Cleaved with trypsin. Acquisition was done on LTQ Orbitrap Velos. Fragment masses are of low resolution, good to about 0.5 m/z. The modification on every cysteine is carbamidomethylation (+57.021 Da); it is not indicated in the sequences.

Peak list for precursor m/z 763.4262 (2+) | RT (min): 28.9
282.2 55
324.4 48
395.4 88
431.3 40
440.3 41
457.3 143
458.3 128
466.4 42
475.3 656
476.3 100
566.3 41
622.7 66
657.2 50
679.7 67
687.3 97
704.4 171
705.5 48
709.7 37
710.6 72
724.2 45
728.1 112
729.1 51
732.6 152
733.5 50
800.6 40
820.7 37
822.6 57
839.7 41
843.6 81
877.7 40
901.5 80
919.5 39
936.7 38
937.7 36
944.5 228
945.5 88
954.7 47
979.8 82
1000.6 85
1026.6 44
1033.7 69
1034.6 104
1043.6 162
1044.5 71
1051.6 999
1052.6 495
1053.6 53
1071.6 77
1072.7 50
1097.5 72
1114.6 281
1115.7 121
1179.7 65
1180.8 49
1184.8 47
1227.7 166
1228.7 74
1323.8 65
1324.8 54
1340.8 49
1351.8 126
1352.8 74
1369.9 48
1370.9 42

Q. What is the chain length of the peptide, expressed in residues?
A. 14 residues.

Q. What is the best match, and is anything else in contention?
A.
  APIIAVTRNDQTAR	99%

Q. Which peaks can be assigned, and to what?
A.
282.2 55 b3
324.4 48 none
395.4 88 b4
431.3 40 none
440.3 41 none
457.3 143 y4-18
458.3 128 none
466.4 42 b5
475.3 656 y4
476.3 100 y4 isotope
566.3 41 y10^2
622.7 66 none
657.2 50 none
679.7 67 none
687.3 97 y6-17
704.4 171 y6
705.5 48 y6 isotope
709.7 37 none
710.6 72 none
724.2 45 none
728.1 112 y13^2
729.1 51 none
732.6 152 none
733.5 50 none
800.6 40 none
820.7 37 none
822.6 57 b8
839.7 41 none
843.6 81 none
877.7 40 none
901.5 80 none
919.5 39 b9-17
936.7 38 b9
937.7 36 none
944.5 228 y8-17
945.5 88 y8-17 isotope
954.7 47 none
979.8 82 none
1000.6 85 none
1026.6 44 none
1033.7 69 b10-18
1034.6 104 b10-17
1043.6 162 y9-17
1044.5 71 y9-17 isotope
1051.6 999 b10
1052.6 495 b10 isotope
1053.6 53 none
1071.6 77 none
1072.7 50 none
1097.5 72 none
1114.6 281 y10-17
1115.7 121 y10-17 isotope
1179.7 65 b11
1180.8 49 b11 isotope
1184.8 47 none
1227.7 166 y11-17
1228.7 74 y11-17 isotope
1323.8 65 a13
1324.8 54 none
1340.8 49 y12-17
1351.8 126 b13
1352.8 74 b13 isotope
1369.9 48 none
1370.9 42 none

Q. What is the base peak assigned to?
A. It is b10 at m/z 1051.6: the first 10 residues (APIIAVTRND), charge 1+.